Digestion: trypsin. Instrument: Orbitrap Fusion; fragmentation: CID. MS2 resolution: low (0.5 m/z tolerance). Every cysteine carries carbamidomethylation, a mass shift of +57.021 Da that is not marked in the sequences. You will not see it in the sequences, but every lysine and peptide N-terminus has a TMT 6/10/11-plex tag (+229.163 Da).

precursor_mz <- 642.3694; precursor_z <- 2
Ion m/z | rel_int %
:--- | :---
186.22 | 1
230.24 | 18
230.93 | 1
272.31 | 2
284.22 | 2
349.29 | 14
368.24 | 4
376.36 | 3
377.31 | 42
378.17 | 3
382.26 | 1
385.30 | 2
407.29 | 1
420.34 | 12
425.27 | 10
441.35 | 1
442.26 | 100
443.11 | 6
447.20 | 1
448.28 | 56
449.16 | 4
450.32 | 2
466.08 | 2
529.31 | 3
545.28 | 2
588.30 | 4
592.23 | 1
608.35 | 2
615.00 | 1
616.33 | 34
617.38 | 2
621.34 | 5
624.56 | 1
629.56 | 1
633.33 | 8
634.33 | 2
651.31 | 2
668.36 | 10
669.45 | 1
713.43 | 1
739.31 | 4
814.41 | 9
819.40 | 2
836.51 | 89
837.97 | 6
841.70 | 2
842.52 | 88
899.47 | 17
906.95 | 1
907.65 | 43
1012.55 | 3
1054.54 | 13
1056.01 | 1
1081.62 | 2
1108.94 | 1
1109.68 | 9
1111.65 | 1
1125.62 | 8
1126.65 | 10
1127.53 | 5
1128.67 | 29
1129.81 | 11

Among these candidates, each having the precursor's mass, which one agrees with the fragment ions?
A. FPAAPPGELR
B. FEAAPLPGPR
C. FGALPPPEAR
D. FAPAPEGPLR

Chosen: D (FAPAPEGPLR).

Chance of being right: 99%
Assigned peaks: y4 (442.26); y8 (836.51); b6 (842.52); b2 (448.28); y9 (907.65); b1 (377.31); b4 (616.33); b7 (899.47); a1 (349.29); a2 (420.34); y6 (668.36); y4-NH3 (425.27); b9 (1109.68); a6 (814.41); p-H2O++ (633.33); y4 13C (443.11); a4 (588.30); y7 (739.31); y3-NH3 (368.24); b2 13C (449.16); b1 13C (378.17); y6-NH3 (651.31); b3 (545.28); b4 13C (617.38); y3 (385.30); y6 13C (669.45); b5 (713.43)